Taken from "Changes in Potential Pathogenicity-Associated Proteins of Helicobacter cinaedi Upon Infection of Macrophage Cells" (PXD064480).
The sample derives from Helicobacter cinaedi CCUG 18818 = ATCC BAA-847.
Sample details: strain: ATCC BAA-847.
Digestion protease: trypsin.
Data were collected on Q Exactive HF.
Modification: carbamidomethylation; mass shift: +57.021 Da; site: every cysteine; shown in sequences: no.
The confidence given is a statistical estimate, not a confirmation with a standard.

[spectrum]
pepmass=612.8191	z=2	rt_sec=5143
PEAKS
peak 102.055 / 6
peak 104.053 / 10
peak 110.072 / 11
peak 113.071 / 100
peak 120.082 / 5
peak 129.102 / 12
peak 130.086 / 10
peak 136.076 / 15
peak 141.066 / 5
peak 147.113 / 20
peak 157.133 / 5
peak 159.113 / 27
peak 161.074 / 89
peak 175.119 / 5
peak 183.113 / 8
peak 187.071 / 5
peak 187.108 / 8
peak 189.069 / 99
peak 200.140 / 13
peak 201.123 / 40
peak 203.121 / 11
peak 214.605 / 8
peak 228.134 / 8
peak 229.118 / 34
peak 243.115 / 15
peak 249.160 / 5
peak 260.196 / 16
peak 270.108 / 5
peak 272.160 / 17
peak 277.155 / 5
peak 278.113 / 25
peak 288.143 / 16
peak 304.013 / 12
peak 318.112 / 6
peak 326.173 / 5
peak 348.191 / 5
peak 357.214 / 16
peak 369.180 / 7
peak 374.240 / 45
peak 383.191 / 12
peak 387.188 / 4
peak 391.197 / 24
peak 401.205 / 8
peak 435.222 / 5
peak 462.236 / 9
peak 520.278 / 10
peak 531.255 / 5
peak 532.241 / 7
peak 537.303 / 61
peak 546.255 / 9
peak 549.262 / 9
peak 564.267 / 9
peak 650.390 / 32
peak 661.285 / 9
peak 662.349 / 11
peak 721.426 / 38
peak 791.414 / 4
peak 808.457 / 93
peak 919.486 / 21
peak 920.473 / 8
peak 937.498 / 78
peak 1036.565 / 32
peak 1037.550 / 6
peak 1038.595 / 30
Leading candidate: GMVESALYNIK
Conf.: very high
PTMs: none; Error: +1.3 ppm; Bond coverage: 9 of 10; Protein: 4-hydroxy-3-methylbut-2-en-1-yl diphosphate synthase (flavodoxin) (ispG, A0AAI8QHU8); Species: Helicobacter cinaedi; Observed mass: 1223.624 Da; Order not fixed by the main ion series: G1-M2
Assigned peaks:
189.069: b_2
808.457: y_7
161.074: a_2
937.498: y_8
537.303: y_4
374.240: y_3
201.123: int. VE-CO
721.426: y_6
229.118: int. VE
1036.565: y_9
650.390: y_5
278.113: int. YN
391.197: int. LYN
919.486: y_8-H2O
147.113: y_1
272.160: int. SAL
357.214: y_3-NH3
260.196: y_2
136.076: Y immonium
200.140: int. NI-CO
129.102: y_1-H2O
104.053: M immonium
130.086: y_1-NH3
520.278: y_4-NH3
462.236: int. ALYN
401.205: int. ESAL
920.473: y_8-NH3
228.134: int. NI
102.055: E immonium
277.155: int. LY
435.222: int. SALY
348.191: int. ALY
249.160: int. LY-CO
387.188: int. VESA